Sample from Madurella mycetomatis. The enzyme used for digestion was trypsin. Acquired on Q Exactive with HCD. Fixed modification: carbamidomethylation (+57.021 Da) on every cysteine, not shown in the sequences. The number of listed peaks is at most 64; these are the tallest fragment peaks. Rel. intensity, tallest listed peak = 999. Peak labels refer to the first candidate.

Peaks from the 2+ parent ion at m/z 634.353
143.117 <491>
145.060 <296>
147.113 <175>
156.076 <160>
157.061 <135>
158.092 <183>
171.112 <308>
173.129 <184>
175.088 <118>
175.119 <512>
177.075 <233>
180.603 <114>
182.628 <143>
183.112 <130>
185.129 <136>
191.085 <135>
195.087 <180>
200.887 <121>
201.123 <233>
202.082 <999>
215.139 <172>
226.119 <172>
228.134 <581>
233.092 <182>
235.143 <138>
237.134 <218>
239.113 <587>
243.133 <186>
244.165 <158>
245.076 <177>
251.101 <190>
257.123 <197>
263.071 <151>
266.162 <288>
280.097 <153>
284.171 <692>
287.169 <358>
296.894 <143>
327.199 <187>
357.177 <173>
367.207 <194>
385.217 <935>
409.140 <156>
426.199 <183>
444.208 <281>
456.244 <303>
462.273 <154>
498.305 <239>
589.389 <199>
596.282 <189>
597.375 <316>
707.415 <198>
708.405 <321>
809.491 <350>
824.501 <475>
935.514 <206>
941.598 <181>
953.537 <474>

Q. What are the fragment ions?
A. 147.11 = y1 +K, 284.17 = y2 +H, 385.22 = y3 +T, 498.31 = y4 +I, 597.38 = y5 +V, 824.50 = y7 +VQ, 953.54 = y8 +E, 145.06 = b2 +SG, 202.08 = b3 +G, 444.21 = b5 +LE, 266.16 = y2-H2O, 367.21 = y3-H2O, 707.42 = y6-H2O, 708.41 = y6-NH3, 935.51 = y8-H2O, 426.20 = b5-H2O, 228.13 = internal GGL, 357.18 = internal EVQ, 456.24 = internal EVQV

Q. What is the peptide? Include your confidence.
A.
* SGGLEVQVITHK: confident